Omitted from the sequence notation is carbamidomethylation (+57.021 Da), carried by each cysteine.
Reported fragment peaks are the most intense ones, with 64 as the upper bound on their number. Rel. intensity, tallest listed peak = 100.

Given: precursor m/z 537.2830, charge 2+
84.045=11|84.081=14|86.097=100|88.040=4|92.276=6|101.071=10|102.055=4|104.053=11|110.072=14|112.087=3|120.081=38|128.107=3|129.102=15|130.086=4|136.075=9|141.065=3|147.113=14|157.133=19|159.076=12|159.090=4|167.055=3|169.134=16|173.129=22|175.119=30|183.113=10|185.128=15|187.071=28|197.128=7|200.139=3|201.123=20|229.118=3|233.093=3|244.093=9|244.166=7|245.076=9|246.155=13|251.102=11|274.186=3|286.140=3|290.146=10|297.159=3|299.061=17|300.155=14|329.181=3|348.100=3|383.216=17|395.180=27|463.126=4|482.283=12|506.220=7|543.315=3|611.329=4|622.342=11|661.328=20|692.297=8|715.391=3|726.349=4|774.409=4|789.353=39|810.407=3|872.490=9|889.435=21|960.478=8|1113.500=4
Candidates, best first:
1. IADISNLGDR: almost certain, 99%
Backbone bonds with an ion: 6 of 9; From protein: Cytosol aminopeptidase domain-containing protein (THAPSDRAFT_29314, B8C861); Protein positions: 203-212; Precursor neutral mass: 1072.551 Da
Fragment ions: 86.097: imm L/I; 88.040: imm D; 112.087: imm R-NH3; 157.133: a2; 175.119: y1; 185.128: b2; 286.140: int LGD; 290.146: y2; 300.155: b3; 661.328: y6; 774.409: y7; 889.435: y8; 960.478: y9

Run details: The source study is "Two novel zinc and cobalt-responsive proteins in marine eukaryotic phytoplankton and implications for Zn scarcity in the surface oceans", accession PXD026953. Experimental condition: organism: Thalassiosira pseudonana; strain: CCMP1335; material: whole cells; treatment: zinc added (no cobalt); time: log phase; medium: EDTA-buffered trace metal seawater medium. Digestion protease: trypsin. The instrument used was Q Exactive.